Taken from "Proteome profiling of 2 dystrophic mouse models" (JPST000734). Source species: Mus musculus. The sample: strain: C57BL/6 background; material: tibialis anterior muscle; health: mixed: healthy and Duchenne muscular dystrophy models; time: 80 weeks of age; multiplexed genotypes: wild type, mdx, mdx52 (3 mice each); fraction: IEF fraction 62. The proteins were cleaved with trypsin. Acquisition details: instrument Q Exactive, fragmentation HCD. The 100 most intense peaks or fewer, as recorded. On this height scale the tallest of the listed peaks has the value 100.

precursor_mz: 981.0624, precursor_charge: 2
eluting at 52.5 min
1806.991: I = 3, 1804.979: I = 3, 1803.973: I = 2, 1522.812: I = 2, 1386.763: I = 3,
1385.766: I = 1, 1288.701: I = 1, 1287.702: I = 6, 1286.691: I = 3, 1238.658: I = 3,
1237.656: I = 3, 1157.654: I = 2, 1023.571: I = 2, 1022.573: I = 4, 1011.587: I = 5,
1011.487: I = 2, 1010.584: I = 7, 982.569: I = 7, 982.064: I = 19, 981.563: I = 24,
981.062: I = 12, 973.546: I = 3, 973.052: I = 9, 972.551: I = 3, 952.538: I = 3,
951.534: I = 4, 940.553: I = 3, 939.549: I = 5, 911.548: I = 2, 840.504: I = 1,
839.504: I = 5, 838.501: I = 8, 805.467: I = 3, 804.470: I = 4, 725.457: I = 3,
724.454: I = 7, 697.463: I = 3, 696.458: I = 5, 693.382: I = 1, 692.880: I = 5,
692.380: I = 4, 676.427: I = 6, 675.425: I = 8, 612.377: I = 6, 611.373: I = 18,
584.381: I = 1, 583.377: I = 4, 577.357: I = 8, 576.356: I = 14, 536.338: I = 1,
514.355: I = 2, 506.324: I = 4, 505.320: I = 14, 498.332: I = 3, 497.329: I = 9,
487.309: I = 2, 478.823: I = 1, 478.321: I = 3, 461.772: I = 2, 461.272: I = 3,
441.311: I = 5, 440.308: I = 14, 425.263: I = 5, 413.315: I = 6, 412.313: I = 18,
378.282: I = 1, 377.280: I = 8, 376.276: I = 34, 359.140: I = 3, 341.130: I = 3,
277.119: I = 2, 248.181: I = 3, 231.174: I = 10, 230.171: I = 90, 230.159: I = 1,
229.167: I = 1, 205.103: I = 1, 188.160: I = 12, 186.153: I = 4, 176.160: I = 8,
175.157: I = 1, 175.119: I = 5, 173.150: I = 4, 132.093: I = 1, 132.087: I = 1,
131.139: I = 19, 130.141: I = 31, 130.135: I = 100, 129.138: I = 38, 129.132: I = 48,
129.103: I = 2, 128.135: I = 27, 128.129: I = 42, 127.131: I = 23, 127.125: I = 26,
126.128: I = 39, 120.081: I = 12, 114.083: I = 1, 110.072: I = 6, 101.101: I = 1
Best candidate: [+229.1629]-PIGNLNTAFEVAEK[+229.1629] (prob. 0.99)
Calculated monoisotopic mass: 1960.1035 Da
Mass error: +3.4 ppm
Bonds covered: 12 of 13
Species: Mus musculus
Measured neutral mass: 1960.110 Da
Assigned peaks: [(376.276, "y1+"), (505.320, "y2+"), (576.356, "y3+"), (675.425, "y4+"), (804.470, "y5+"), (951.534, "y6+"), (1022.573, "y7+"), (1237.656, "y9+"), (440.308, "b2+"), (497.329, "b3+"), (611.373, "b4+"), (724.454, "b5+"), (838.501, "b6+"), (939.549, "b7+"), (1010.584, "b8+"), (1157.654, "b9+"), (1286.691, "b10+"), (1385.766, "b11+"), (487.309, "y2-H2O+"), (412.313, "a2+"), (583.377, "a4+"), (696.458, "a5+"), (911.548, "a7+"), (972.551, "parent-NH3++"), (981.062, "parent++"), (277.119, "FE internal"), (120.081, "imm(F)"), (230.171, "whole tag"), (126.128, "tag reporter"), (127.125, "tag reporter"), (127.131, "tag reporter"), (128.129, "tag reporter"), (128.135, "tag reporter"), (129.132, "tag reporter"), (129.138, "tag reporter"), (130.135, "tag reporter"), (130.141, "tag reporter"), (131.139, "tag reporter"), (231.174, "whole tag 13C"), (377.280, "y1+ 13C"), (378.282, "y1+ 13C2"), (413.315, "a2+ 13C"), (441.311, "b2+ 13C"), (498.332, "b3+ 13C"), (506.324, "y2+ 13C"), (577.357, "y3+ 13C"), (584.381, "a4+ 13C"), (612.377, "b4+ 13C"), (676.427, "y4+ 13C"), (697.463, "a5+ 13C"), (725.457, "b5+ 13C"), (805.467, "y5+ 13C"), (839.504, "b6+ 13C"), (840.504, "b6+ 13C2"), (940.553, "b7+ 13C"), (952.538, "y6+ 13C"), (981.563, "parent++ 13C"), (982.064, "parent++ 13C2"), (982.569, "parent++ 13C3"), (1011.587, "b8+ 13C"), (1023.571, "y7+ 13C"), (1238.658, "y9+ 13C")]